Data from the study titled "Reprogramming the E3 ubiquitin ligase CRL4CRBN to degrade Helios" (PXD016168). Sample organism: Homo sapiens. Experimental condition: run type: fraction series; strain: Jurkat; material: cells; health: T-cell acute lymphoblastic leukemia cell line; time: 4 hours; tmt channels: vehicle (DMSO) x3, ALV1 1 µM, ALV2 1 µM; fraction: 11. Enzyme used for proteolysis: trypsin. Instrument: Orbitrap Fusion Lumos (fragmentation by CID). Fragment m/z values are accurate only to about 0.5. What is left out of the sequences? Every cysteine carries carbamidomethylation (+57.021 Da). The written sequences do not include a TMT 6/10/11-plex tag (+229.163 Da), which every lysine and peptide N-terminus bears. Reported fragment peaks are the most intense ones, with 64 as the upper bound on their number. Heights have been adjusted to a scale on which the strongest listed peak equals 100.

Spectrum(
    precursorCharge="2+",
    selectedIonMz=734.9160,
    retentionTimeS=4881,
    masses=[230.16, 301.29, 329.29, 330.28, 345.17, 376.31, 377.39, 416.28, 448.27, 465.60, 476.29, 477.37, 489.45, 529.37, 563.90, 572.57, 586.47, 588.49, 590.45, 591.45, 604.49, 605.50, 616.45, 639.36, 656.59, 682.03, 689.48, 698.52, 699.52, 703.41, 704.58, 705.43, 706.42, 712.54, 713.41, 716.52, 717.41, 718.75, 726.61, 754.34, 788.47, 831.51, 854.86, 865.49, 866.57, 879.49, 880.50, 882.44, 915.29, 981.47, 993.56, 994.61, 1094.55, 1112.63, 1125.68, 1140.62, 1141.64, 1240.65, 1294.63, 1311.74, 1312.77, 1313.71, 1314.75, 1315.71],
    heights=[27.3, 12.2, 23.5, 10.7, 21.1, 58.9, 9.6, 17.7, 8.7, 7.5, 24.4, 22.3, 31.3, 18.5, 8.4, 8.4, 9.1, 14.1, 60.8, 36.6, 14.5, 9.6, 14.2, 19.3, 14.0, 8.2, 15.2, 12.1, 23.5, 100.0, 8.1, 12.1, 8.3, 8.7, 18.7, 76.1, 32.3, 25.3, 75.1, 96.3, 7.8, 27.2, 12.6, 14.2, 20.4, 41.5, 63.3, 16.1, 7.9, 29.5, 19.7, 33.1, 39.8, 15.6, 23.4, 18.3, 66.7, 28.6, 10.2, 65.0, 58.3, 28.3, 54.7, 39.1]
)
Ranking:
* VFQCDLTK (confident)
Elemental formula: C60[13C]8H111N13[15N]2O18S | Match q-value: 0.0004 | Species: Homo sapiens
Labelled peaks:
mz,ion
301.29,a1
329.29,b1
376.31,y1
377.39,y1 iso1
448.27,a2
476.29,b2
586.47,b3-18
590.45,y3
604.49,b3
705.43,y4
865.49,y5
879.49,b5
993.56,y6
1140.62,y7